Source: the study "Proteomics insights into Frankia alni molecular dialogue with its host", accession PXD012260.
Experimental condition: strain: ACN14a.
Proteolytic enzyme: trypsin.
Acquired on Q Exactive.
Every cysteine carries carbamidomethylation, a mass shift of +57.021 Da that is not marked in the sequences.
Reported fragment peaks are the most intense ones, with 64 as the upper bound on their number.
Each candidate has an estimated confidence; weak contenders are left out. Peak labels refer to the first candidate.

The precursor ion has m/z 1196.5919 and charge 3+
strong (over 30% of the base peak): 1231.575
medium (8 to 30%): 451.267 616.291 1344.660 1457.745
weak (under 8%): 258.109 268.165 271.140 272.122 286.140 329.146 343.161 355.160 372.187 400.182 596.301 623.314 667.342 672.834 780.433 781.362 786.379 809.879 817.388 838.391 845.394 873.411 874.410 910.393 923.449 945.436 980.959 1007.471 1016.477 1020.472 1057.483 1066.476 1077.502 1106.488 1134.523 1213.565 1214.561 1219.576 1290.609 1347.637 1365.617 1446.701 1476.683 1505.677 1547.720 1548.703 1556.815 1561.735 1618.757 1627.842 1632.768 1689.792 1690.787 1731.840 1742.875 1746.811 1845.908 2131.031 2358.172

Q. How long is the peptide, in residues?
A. The peptide is 35 residues long.

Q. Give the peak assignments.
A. 451.27 = y3 +YLR; 623.31 = y5 +GD; 786.38 = y6 +Y; 873.41 = y7 +S; 1020.47 = y8 +F; 1077.50 = y9 +G; 1134.52 = y10 +G; 1231.58 = y11 +P; 616.29 = y11(2+); 1344.66 = y12 +L; 672.83 = y12(2+); 1457.75 = y13 +I; 1556.82 = y14 +V; 1627.84 = y15 +A; 1742.88 = y16 +D; 271.14 = b4; 400.18 = b5 +E; 596.30 = b7 +PV; 667.34 = b8 +A; 780.43 = b9 +L; 1505.68 = b15; 1618.76 = b16 +L; 809.88 = b16(2+); 1689.79 = b17 +A; 845.39 = b17(2+); 1746.81 = b18 +G; 923.45 = b19(2+) +V; 980.96 = b20(2+) +D; 1016.48 = b21(2+) +A; 2131.03 = b22 +V; 1213.57 = y11-H2O; 1214.56 = y11-NH3; 1007.47 = b21-H2O(2+); 372.19 = a5; 258.11 = GAE internal; 268.17 = PVA internal; 272.12 = GVD internal; 286.14 = VDA internal; 329.15 = AGAE internal; 343.16 = AGVD internal; 355.16 = GAEP internal; 1690.79 = b17 iso1

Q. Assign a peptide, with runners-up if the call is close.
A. AAGAEPVALWHGDDDLAGVDAVILPGGFSYGDYLR
Reliability: 99%

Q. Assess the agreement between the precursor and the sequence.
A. m/z (calc) = 1196.5862; error = +4.7 ppm.

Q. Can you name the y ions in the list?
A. y3, y5, y6, y7, y8, y9, y10, y11, y12, y13, y14, y15 and y16.